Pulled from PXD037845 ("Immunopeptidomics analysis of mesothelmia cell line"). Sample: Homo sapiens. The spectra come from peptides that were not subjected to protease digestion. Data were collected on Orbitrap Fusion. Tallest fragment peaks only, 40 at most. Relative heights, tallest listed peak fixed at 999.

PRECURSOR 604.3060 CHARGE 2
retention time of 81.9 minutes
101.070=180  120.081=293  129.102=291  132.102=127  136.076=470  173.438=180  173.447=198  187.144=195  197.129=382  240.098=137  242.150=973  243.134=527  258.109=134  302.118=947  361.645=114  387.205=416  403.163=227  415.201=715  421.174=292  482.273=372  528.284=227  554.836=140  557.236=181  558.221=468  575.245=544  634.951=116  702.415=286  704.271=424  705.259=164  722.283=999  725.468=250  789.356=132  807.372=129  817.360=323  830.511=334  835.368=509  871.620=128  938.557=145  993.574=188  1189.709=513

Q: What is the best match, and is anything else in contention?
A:
1) QEYPGM(ox)ILQI (99%)

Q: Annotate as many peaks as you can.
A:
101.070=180[a1+]  120.081=293[?]  129.102=291[?]  132.102=127[y1+]  136.076=470[imm Y]  173.438=180[?]  173.447=198[?]  187.144=195[?]  197.129=382[?]  240.098=137[b2-H2O+]  242.150=973[y2-H2O+]  243.134=527[y2-NH3+]  258.109=134[b2+]  302.118=947[int. PGM(ox)]  361.645=114[?]  387.205=416[?]  403.163=227[b3-H2O+]  415.201=715[int. PGM(ox)I]  421.174=292[b3+]  482.273=372[?]  528.284=227[int. PGM(ox)IL]  554.836=140[?]  557.236=181[b5-H2O+]  558.221=468[b5-NH3+]  575.245=544[b5+]  634.951=116[?]  702.415=286[?]  704.271=424[b6-H2O+]  705.259=164[b6-NH3+]  722.283=999[b6+]  725.468=250[?]  789.356=132[?]  807.372=129[a7+]  817.360=323[b7-H2O+]  830.511=334[?]  835.368=509[b7+]  871.620=128[?]  938.557=145[?]  993.574=188[?]  1189.709=513[?]

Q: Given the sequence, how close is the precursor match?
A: Theoretical m/z 604.3050; mass error +1.6 ppm.

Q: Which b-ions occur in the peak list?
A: b2, b3, b5, b6 and b7.

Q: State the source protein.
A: Plexin-D1 (PLXND1, Q9Y4D7), residues 614 to 623.